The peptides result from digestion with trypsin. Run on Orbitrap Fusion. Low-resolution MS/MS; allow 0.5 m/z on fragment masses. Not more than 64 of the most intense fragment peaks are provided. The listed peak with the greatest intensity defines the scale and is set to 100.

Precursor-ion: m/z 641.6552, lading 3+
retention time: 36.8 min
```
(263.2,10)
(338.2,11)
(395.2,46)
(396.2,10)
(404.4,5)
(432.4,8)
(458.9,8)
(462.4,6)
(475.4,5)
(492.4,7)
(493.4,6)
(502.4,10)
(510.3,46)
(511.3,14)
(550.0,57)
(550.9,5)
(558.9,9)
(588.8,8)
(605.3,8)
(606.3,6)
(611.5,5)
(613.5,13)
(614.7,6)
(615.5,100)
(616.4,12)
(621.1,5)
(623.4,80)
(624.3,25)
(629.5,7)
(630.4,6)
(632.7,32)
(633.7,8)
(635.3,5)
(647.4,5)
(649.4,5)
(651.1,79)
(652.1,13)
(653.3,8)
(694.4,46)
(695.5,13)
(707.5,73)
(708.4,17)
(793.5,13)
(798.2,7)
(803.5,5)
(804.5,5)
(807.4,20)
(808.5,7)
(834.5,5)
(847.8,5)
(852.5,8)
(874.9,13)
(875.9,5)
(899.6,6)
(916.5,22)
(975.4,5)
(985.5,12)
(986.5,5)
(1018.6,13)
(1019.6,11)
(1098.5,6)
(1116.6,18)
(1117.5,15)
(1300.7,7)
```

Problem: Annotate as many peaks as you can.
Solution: 338.2 [y2 +YR], 395.2 [y3 +G], 510.3 [y4 +D], 623.4 [y5 +L], 694.4 [y6 +A], 807.4 [y7 +I], 404.4 [y7++], 803.5 [b7], 916.5 [b8 +I], 458.9 [b8++], 502.4 [b9++ +S], 1116.6 [b10 +L], 558.9 [b10++], 615.5 [b11++ +I], 1300.7 [b12 +A], 651.1 [b12++], 707.5 [b13++ +L], 793.5 [b15++ +DG], 874.9 [b16++ +Y], 492.4 [y4-H2O], 605.3 [y5-H2O], 985.5 [b9-H2O], 1098.5 [b10-H2O], 550.0 [b10-H2O++], 396.2 [y3 M+1], 511.3 [y4 M+1], 624.3 [y5 M+1], 695.5 [y6 M+1], 808.5 [y7 M+1], 1117.5 [b10 M+1]

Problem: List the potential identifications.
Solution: MEIENDAISLIALDGYR
ID confidence: high, 99%
Not ruled out: nothing close

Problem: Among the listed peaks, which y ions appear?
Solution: y2, y3, y4, y5, y6 and y7.

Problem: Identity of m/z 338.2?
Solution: m/z 338.2 = y2; the last 2 residues (YR), charge 1+.

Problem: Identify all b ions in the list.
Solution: b7, b8, b9, b10, b11, b12, b13, b15 and b16.

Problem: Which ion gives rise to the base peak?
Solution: For m/z 615.5, the assignment is b11++: the first 11 residues (MEIENDAISLI), charge 2+.